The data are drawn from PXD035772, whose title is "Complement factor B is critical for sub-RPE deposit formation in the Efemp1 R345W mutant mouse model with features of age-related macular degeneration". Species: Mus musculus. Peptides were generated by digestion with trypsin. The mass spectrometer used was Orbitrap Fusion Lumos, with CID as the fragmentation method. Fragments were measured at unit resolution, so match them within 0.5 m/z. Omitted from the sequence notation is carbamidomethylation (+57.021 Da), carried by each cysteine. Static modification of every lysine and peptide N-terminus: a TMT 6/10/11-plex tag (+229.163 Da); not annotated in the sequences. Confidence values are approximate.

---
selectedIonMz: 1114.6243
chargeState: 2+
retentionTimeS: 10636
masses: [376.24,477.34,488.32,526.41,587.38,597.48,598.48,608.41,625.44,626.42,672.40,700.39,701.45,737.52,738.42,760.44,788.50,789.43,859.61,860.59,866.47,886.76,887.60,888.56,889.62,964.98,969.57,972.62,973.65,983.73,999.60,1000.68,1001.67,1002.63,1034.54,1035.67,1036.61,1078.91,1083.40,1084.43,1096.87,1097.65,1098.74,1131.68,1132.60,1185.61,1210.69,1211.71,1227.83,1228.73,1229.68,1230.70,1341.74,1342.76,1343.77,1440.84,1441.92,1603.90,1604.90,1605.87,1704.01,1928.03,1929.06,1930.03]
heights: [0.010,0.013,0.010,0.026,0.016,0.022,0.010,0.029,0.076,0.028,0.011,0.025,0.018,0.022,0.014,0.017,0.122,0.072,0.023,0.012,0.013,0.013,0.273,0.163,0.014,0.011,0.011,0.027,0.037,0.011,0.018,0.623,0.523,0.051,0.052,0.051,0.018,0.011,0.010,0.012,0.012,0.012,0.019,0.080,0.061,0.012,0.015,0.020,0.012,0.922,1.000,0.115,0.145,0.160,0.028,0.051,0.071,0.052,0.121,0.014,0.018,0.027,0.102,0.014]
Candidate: APQVYVLPPPAEEMTK [99%]
Modifications: only the fixed ones; Molecular formula: C97[13C]8H168N20[15N]2O28S; Precursor error: +0.5 ppm; Matched intensity: 52%; Bond coverage: 11 of 15; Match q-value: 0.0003; Stretches of unproven order: P2-Q3, P10-A11, E13-M14, T15-K16
Identified fragments: 477.34 y2, 526.41 b3, 597.48 a4, 625.44 b4, 626.42 b4 isotope, 737.52 y4, 738.42 y4 isotope, 788.50 b5, 789.43 b5 isotope, 859.61 a6, 866.47 y5, 887.60 b6, 888.56 b6 isotope, 972.62 a7, 1000.68 b7, 1034.54 y7, 1131.68 y8, 1132.60 y8 isotope, 1210.69 y9-H2O, 1211.71 y9-NH3, 1228.73 y9, 1341.74 y10, 1440.84 y11, 1928.03 y15